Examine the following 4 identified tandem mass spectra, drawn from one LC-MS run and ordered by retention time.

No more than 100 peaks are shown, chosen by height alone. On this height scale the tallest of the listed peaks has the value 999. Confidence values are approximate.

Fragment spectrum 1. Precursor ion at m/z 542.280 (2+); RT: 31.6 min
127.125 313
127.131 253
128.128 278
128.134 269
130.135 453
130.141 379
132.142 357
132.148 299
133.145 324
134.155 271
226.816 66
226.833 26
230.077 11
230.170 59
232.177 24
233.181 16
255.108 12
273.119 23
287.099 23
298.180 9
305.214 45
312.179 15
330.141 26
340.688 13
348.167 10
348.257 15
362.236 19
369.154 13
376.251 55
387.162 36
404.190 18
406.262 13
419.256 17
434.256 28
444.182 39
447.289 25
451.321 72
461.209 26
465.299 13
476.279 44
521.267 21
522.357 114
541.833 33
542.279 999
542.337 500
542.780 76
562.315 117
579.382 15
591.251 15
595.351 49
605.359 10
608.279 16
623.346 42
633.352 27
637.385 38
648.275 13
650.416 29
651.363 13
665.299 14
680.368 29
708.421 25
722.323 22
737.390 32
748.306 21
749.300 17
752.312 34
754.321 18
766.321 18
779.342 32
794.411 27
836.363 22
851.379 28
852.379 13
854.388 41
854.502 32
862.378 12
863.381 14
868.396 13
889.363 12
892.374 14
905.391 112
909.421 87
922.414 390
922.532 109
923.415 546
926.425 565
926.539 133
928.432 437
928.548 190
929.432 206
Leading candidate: (+304.21)-GGGFGGGN(+0.98)R
Confidence: highly likely, 90%
Peak labels:
m/z 127.125: reporter
m/z 127.131: reporter
m/z 128.128: reporter
m/z 128.134: reporter
m/z 130.135: reporter
m/z 130.141: reporter
m/z 132.142: reporter
m/z 132.148: reporter
m/z 133.145: reporter
m/z 134.155: reporter
m/z 273.119: y2-NH3+
m/z 305.214: intact tag
m/z 330.141: y3-NH3+
m/z 362.236: b1+
m/z 387.162: y4-NH3+
m/z 404.190: y4+
m/z 419.256: b2+
m/z 444.182: y5-NH3+
m/z 461.209: y5+
m/z 476.279: b3+
m/z 542.279: p++
m/z 542.780: p++ 13C
m/z 591.251: y6-NH3+
m/z 595.351: a4+
m/z 608.279: y6+
m/z 623.346: b4+
m/z 648.275: y7-NH3+
m/z 665.299: y7+
m/z 680.368: b5+
m/z 722.323: y8+
m/z 737.390: b6+
m/z 794.411: b7+

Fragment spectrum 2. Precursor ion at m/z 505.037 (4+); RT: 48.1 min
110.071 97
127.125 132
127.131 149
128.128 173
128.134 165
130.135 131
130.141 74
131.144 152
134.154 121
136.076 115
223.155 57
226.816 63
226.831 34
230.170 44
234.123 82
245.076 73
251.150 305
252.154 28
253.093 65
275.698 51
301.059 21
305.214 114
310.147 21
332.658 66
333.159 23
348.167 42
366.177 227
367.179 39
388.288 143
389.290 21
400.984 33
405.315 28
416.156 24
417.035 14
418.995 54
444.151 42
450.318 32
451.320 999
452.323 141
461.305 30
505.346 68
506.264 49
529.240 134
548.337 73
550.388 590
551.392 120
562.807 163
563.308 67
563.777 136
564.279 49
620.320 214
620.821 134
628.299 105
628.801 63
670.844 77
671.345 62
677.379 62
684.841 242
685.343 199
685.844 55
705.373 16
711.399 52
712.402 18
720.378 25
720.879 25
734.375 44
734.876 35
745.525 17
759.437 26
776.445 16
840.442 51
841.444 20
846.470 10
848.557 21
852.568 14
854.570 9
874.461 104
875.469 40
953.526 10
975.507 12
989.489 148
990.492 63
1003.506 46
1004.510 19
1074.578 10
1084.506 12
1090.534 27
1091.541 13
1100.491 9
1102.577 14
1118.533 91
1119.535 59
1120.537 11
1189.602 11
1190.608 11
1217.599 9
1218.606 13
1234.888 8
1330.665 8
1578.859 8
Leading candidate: LHDYYK(+304.21)DEVVK(+304.21)
Confidence: almost certain, 99%
Peak labels:
m/z 110.071: imm. H
m/z 127.125: reporter
m/z 127.131: reporter
m/z 128.128: reporter
m/z 128.134: reporter
m/z 130.135: reporter
m/z 130.141: reporter
m/z 131.144: reporter
m/z 134.154: reporter
m/z 136.076: imm. Y
m/z 223.155: a2+
m/z 245.076: internal DE
m/z 251.150: b2+
m/z 252.154: b2+ 13C
m/z 253.093: internal HD
m/z 275.698: y2++
m/z 305.214: intact tag
m/z 348.167: b3-H2O+
m/z 366.177: b3+
m/z 367.179: b3+ 13C
m/z 416.156: internal HDY
m/z 451.320: y1+
m/z 452.323: y1+ 13C
m/z 529.240: b4+
m/z 548.337: internal K(+304.21)D
m/z 550.388: y2+
m/z 551.392: y2+ 13C
m/z 562.807: b6++
m/z 563.308: b6++ 13C
m/z 620.320: b7++
m/z 620.821: b7++ 13C
m/z 677.379: internal K(+304.21)DE
m/z 684.841: b8++
m/z 685.343: b8++ 13C
m/z 685.844: b8++ 13C2
m/z 711.399: internal YK(+304.21)D
m/z 712.402: internal YK(+304.21)D 13C
m/z 734.375: b9++
m/z 734.876: b9++ 13C
m/z 759.437: internal YYK(+304.21)
m/z 776.445: internal K(+304.21)DEV
m/z 840.442: internal YK(+304.21)DE
m/z 841.444: internal YK(+304.21)DE 13C
m/z 874.461: internal DYYK(+304.21)
m/z 875.469: internal DYYK(+304.21) 13C

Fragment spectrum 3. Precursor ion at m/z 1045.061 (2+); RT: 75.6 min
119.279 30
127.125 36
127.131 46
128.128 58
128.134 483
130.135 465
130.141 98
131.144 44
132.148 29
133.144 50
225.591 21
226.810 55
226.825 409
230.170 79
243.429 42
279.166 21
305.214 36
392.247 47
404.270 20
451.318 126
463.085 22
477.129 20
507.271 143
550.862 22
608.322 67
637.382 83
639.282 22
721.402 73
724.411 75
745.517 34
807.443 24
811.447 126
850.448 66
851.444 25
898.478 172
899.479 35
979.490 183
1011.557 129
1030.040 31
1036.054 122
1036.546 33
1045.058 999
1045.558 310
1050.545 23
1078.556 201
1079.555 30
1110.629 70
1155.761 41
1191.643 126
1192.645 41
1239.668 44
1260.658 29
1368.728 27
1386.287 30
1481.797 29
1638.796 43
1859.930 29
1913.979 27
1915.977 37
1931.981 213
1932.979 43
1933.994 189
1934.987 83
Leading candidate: (+304.21)-SDTLEEVLSSSGEK(+304.21)
Confidence: almost certain, 99%
Peak labels:
m/z 127.125: reporter
m/z 127.131: reporter
m/z 128.128: reporter
m/z 128.134: reporter
m/z 130.135: reporter
m/z 130.141: reporter
m/z 131.144: reporter
m/z 132.148: reporter
m/z 133.144: reporter
m/z 305.214: intact tag
m/z 392.247: b1+
m/z 451.318: y1+
m/z 507.271: b2+
m/z 608.322: b3+
m/z 637.382: y3+
m/z 721.402: b4+
m/z 724.411: y4+
m/z 811.447: y5+
m/z 850.448: b5+
m/z 898.478: y6+
m/z 899.479: y6+ 13C
m/z 979.490: b6+
m/z 1011.557: y7+
m/z 1036.054: p-H2O++
m/z 1045.058: p++
m/z 1045.558: p++ 13C
m/z 1078.556: b7+
m/z 1079.555: b7+ 13C
m/z 1110.629: y8+
m/z 1191.643: b8+
m/z 1192.645: b8+ 13C
m/z 1239.668: y9+
m/z 1260.658: b9-H2O+
m/z 1368.728: y10+
m/z 1481.797: y11+
m/z 1638.796: b13+

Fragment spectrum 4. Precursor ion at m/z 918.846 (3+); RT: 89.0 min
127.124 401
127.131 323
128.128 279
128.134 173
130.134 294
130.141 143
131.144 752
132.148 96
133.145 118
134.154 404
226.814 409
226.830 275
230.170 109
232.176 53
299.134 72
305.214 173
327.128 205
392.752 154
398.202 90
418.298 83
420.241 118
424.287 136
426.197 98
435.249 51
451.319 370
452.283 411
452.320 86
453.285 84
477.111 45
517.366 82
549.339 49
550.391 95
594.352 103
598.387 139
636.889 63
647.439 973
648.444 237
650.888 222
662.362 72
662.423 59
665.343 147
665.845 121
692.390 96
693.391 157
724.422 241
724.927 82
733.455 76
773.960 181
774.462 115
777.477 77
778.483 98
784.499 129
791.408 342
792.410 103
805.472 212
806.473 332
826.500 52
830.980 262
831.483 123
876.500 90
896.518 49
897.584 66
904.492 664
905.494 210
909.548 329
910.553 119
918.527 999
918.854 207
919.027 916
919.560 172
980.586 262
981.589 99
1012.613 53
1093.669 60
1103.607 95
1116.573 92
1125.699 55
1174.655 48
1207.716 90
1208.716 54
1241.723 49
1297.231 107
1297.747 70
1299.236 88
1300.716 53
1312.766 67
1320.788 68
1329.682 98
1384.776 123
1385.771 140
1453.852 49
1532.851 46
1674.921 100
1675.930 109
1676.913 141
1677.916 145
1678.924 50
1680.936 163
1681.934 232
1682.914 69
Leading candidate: (+304.21)-DLEEIPDNVIADLDIHPVK(+304.21) as its M+1 isotope
Confidence: almost certain, 99%
Peak labels:
m/z 127.124: reporter
m/z 127.131: reporter
m/z 128.128: reporter
m/z 128.134: reporter
m/z 130.134: reporter
m/z 130.141: reporter
m/z 131.144: reporter
m/z 132.148: reporter
m/z 133.145: reporter
m/z 134.154: reporter
m/z 305.214: intact tag
m/z 327.128: internal PDN
m/z 392.752: y4++
m/z 420.241: b1+
m/z 426.197: internal PDNV
m/z 451.319: y1+
m/z 452.320: y1+ 13C
m/z 550.391: y2+
m/z 647.439: y3+
m/z 648.444: y3+ 13C
m/z 662.362: b3+
m/z 784.499: y4+
m/z 791.408: b4+
m/z 792.410: b4+ 13C
m/z 876.500: a5+
m/z 897.584: y5+
m/z 904.492: b5+
m/z 905.494: b5+ 13C
m/z 1012.613: y6+
m/z 1116.573: b7+
m/z 1125.699: y7+
m/z 1329.682: b9+

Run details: Digestion protease: trypsin. Recorded on Orbitrap Fusion Lumos.